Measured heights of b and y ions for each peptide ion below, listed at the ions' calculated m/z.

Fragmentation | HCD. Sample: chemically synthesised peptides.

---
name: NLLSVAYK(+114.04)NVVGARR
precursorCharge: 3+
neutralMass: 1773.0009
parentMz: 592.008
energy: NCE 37
peak_mz: [1372.758, 1247.697, 1176.660, 1013.596, 830.486, 773.944, 771.458, 722.401, 717.402, 673.886, 657.415, 624.352, 588.833, 558.347, 507.302, 459.279, 428.250, 402.257, 386.233, 341.218, 228.134, 175.119]
int: [1, 2, 1, 2, 3, 87, 4, 4, 100, 22, 2, 38, 13, 4, 5, 4, 1, 1, 1, 12, 23, 15]
annotation: ["b12", "y10", "y9", "y8", "y14²⁺", "y13²⁺", "y7", "b13²⁺", "y12²⁺", "y11²⁺", "y6", "y10²⁺", "y9²⁺", "y5", "y8²⁺", "y4", "b4", "y3", "y7²⁺", "b3", "b2", "y1"]

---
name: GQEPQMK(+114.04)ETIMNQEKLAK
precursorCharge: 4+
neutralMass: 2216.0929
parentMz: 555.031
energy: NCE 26
peak_mz: [961.514, 903.466, 839.437, 830.473, 773.917, 716.430, 678.012, 671.282, 652.848, 634.997, 602.646, 588.326, 559.960, 540.241, 537.802, 516.280, 481.260, 459.329, 457.213, 415.740, 331.234, 315.130, 218.150, 186.087, 147.113]
int: [14, 4, 11, 14, 12, 3, 8, 5, 33, 100, 3, 29, 15, 2, 17, 16, 23, 2, 2, 2, 3, 15, 5, 50, 8]
annotation: ["y8", "y14²⁺", "y13²⁺", "y7", "y12²⁺", "y6", "y16³⁺", "b6", "y11²⁺", "y15³⁺", "y14³⁺", "y10²⁺", "y13³⁺", "b5", "y9²⁺", "y12³⁺", "y8²⁺", "y4", "b7²⁺", "y7²⁺", "y3", "b3", "y2", "b2", "y1"]

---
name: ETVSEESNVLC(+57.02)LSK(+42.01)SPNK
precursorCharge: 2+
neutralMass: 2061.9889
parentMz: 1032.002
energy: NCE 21
peak_mz: [1705.795, 1646.805, 1618.763, 1517.763, 1388.720, 1361.625, 1301.688, 1248.541, 1187.645, 1088.577, 975.493, 916.957, 867.422, 815.462, 762.315, 759.385, 702.378, 675.283, 615.346, 546.241, 445.241, 358.208, 261.156]
int: [9, 6, 10, 20, 35, 19, 24, 7, 17, 100, 88, 10, 22, 28, 6, 9, 68, 7, 26, 7, 81, 60, 5]
annotation: ["b15", "y14", "b14", "y13", "y12", "b12", "y11", "b11", "y10", "y9", "y8", "y16²⁺", "y15²⁺", "y7", "b7", "y13²⁺", "y6", "b6", "y5", "b5", "y4", "y3", "y2"]

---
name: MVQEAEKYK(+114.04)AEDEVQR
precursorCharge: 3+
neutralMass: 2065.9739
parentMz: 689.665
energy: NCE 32
peak_mz: [1579.771, 1508.734, 1379.691, 1251.596, 1088.533, 979.455, 968.474, 918.940, 882.909, 854.910, 846.395, 790.389, 775.358, 754.871, 690.349, 688.297, 646.315, 626.302, 559.254, 544.770, 531.289, 488.217, 402.246, 359.175, 303.178, 231.116, 175.119]
int: [2, 4, 7, 31, 31, 3, 17, 48, 1, 55, 100, 51, 41, 18, 44, 1, 36, 8, 3, 6, 36, 6, 15, 19, 11, 35, 15]
annotation: ["y12", "y11", "y10", "y9", "y8", "b8", "y15²⁺", "y14²⁺", "b14²⁺", "y13²⁺", "y7", "y12²⁺", "y6", "y11²⁺", "y10²⁺", "b6", "y5", "y9²⁺", "b5", "y8²⁺", "y4", "b4", "y3", "b3", "y2", "b2", "y1"]

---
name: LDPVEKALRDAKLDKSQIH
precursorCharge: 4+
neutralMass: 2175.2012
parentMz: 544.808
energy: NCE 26
peak_mz: [876.492, 688.380, 674.385, 668.883, 650.037, 617.686, 612.346, 584.664, 541.649, 520.298, 484.251, 446.258, 326.171, 229.118, 156.077]
int: [2, 15, 1, 2, 100, 8, 2, 8, 2, 4, 2, 1, 1, 19, 10]
annotation: ["y15²⁺", "y18³⁺", "b18³⁺", "b12²⁺", "y17³⁺", "y16³⁺", "y5", "y15³⁺", "y14³⁺", "y9²⁺", "y4", "b12³⁺", "b3", "b2", "y1"]

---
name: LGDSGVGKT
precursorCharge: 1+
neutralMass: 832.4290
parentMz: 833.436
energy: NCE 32
peak_mz: [720.352, 714.378, 663.331, 586.283, 548.304, 529.262, 461.272, 430.193, 404.250, 305.182, 286.140, 248.160]
int: [24, 59, 18, 22, 65, 74, 50, 75, 31, 100, 31, 26]
annotation: ["y8", "b8", "y7", "b7", "y6", "b6", "y5", "b5", "y4", "y3", "b3", "y2"]

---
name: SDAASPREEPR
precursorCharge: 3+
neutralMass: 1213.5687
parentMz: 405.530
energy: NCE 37
peak_mz: [564.276, 530.257, 506.762, 471.244, 435.725, 401.214, 392.209, 274.103, 272.172, 203.066, 175.119]
int: [11, 6, 49, 20, 14, 2, 8, 5, 100, 28, 36]
annotation: ["y10²⁺", "y4", "y9²⁺", "y8²⁺", "y7²⁺", "y3", "y6²⁺", "b3", "y2", "b2", "y1"]